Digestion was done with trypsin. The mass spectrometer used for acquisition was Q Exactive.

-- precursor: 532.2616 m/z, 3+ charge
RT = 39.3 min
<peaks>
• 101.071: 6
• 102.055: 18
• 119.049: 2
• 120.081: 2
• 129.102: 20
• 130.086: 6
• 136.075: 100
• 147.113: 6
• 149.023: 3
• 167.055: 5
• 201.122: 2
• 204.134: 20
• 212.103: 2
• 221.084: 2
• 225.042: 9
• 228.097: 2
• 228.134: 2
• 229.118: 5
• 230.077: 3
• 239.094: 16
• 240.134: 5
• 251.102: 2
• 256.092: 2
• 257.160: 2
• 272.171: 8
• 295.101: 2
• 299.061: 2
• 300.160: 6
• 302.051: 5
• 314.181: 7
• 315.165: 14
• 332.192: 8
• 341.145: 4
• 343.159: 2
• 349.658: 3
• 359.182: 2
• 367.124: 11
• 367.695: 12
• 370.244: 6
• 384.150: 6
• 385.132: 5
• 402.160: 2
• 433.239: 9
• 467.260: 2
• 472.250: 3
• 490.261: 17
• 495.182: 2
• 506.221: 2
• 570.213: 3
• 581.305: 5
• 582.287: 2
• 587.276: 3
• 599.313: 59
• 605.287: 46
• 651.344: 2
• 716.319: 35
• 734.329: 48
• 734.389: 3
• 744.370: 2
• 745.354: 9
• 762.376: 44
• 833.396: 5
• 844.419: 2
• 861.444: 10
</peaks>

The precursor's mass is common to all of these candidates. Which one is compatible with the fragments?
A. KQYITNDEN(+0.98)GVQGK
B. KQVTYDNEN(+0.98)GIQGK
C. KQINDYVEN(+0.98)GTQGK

Choice C, KQINDYVEN(+0.98)GTQGK.

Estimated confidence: secure
Ions assigned: Q immonium 101.071 | E immonium 102.055 | b2-H2O 2+ 120.081 | y1-H2O 129.102 | y1-NH3 130.086 | Y immonium 136.075 | y1 147.113 | internal VE-CO 201.122 | y2 204.134 | internal IN 228.134 | internal VE 229.118 | internal ND 230.077 | b2-NH3 240.134 | b2 257.160 | b5 2+ 300.160 | y3-H2O 314.181 | y3-NH3 315.165 | y3 332.192 | internal IND 343.159 | b3 370.244 | internal N(+0.98)GTQ 402.160 | y4 433.239 | b4-NH3 467.260 | y5-H2O 472.250 | y5 490.261 | internal INDY 506.221 | b5-H2O 581.305 | b5-NH3 582.287 | y6-H2O 587.276 | b5 599.313 | y6 605.287 | y7-H2O 716.319 | y7 734.329 | b6-H2O 744.370 | b6-NH3 745.354 | b6 762.376 | y8 833.396 | b7-NH3 844.419 | b7 861.444